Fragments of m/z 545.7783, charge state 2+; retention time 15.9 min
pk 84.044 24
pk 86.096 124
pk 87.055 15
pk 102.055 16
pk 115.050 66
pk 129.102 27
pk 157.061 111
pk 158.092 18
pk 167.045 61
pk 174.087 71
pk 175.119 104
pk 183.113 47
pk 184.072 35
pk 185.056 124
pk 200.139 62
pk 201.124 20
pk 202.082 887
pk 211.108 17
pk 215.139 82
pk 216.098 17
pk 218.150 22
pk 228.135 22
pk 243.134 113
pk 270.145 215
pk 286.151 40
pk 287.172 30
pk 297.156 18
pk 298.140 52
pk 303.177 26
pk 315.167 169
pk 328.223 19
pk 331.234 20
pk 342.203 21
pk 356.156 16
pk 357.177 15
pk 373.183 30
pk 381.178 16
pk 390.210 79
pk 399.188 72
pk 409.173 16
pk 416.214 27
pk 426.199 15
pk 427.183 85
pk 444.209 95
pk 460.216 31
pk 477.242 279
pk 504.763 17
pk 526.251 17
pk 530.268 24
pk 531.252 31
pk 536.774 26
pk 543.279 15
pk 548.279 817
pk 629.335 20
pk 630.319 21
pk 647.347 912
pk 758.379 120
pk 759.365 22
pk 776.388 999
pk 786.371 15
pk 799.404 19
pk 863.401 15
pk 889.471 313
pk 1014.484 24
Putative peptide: SNIEVASSQR (high)
Mods: none
Monoisotopic mass: 1089.5415 Da
Error: +0.5 ppm
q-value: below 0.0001
Taxon: Pisum sativum
Precursor neutral mass: 1089.542 Da
Fragment matches: y1 (175.119), y2 (303.177), y3 (390.210), y4 (477.242), y5 (548.279), y6 (647.347), y7 (776.388), y8 (889.471), b2 (202.082), b3 (315.167), b4 (444.209), b5 (543.279), y1-NH3 (158.092), y2-NH3 (286.151), y3-NH3 (373.183), y4-NH3 (460.216), y5-H2O (530.268), y5-NH3 (531.252), y6-H2O (629.335), y6-NH3 (630.319), y7-H2O (758.379), y7-NH3 (759.365), b2-H2O (184.072), b2-NH3 (185.056), b3-H2O (297.156), b3-NH3 (298.140), b4-H2O (426.199), b4-NH3 (427.183), b5-NH3 (526.251), a2 (174.087), a3 (287.172), a4 (416.214), precursor-H2O++ (536.774), internal NI-CO (200.139), internal IE-CO (215.139), internal SQ (216.098), internal NI (228.135), internal IE (243.134), internal IEV (342.203), internal NIE (357.177), imm. E-H2O (84.044), imm. L/I (86.096), imm. N (87.055), imm. E (102.055)

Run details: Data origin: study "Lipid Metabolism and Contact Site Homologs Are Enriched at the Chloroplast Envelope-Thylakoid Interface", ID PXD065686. organism=Lathyrus oleraceus. The study asks how lipids move from the chloroplast envelope to the thylakoid membrane, testing for direct membrane contacts. Pea chloroplast membranes were split into inner envelope and thylakoid fractions and then separated on continuous sucrose gradients. Serial gradient fractions were profiled by proteomics to find proteins enriched in an intermediate-density membrane population. Sample details: material: chloroplast membrane fraction; extract: sucrose gradient membrane fraction, in-gel tryptic digest. The protease used was trypsin. Spectrometer: Orbitrap Eclipse.